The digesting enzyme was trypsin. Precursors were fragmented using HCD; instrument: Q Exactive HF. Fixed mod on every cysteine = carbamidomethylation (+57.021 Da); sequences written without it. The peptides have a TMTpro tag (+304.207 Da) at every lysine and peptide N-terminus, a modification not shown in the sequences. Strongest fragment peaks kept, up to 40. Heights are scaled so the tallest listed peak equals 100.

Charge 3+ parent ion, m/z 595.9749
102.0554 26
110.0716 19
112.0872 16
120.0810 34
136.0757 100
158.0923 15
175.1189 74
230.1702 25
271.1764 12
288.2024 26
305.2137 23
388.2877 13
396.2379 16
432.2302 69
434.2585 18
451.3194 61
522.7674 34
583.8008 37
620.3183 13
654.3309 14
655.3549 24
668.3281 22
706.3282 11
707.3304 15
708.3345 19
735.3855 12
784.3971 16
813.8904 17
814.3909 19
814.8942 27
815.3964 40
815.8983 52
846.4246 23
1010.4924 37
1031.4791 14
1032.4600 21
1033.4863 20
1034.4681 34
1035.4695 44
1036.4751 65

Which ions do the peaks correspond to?
175.1189 [y1 +R] | 288.2024 [y2 +I] | 655.3549 [y5 +GFY] | 784.3971 [y6 +E] | 1010.4924 [y8 +PE] | 583.8008 [y9++ +R] | 434.2585 [b1 +E] | 620.3183 [b3 +AD] | 668.3281 [b9++] | 158.0923 [y1-NH3] | 271.1764 [y2-NH3] | 102.0554 [imm(E)] | 112.0872 [imm(R-NH3)] | 120.0810 [imm(F)] | 136.0757 [imm(Y)] | 305.2137 [tag ion]

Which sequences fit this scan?
#1 EADRPEEGFYIR, high

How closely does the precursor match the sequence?
Computed m/z 595.9745, giving +0.6 ppm error.

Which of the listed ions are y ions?
y1, y2, y5, y6, y8 and y9.

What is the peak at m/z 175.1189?
The peak at m/z 175.1189 belongs to y1, i.e. the last residue (R), charge 1+.